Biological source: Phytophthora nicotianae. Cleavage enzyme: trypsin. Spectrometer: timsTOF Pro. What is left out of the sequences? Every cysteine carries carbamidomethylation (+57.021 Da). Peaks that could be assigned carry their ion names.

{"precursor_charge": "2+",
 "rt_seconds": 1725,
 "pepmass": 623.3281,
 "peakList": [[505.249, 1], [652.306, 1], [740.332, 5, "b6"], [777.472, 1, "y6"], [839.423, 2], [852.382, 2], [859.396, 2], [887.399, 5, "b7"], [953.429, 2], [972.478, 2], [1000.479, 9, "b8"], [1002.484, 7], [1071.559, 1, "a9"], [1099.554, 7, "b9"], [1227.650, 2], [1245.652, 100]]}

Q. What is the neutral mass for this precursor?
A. 1244.642 Da, the result of (m/z minus 1.00728) times 2.

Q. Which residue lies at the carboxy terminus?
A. That is lysine (K).

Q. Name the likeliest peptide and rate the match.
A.
1. [-17.0265]-QLDEDRFIVK [near certain, 99%]